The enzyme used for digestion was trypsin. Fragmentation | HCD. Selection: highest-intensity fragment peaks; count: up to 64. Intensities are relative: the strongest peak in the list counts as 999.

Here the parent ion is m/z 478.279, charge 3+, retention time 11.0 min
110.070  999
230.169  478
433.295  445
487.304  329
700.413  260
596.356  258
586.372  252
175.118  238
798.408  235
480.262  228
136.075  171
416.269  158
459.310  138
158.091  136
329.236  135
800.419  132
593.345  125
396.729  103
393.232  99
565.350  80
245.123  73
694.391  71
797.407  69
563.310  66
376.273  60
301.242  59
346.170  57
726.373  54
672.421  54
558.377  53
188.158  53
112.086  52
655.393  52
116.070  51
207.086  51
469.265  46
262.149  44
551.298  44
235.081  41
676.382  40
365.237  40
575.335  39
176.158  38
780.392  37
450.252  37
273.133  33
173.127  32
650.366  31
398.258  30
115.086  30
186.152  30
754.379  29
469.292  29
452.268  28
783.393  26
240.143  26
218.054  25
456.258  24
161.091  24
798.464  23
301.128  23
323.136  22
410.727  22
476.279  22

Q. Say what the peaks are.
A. 376.273 y1, 433.295 y2, 596.356 y3, 329.236 b1, 416.269 b2, 487.304 b3, 586.372 b4, 700.413 b5, 398.258 b2-H2O, 469.292 b3-H2O, 410.727 b6-NH3^2, 301.242 a1, 459.310 a3, 558.377 a4, 672.421 a5, 273.133 internal-HY-CO, 301.128 internal-HY, 110.070 imm. H, 136.075 imm. Y, 230.169 cleaved tag

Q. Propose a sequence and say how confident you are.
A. [TMT6plex]-VSAVNHYGK[TMT6plex] [confident, 99%]

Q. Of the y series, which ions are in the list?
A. y1, y2 and y3.

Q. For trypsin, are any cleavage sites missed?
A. No.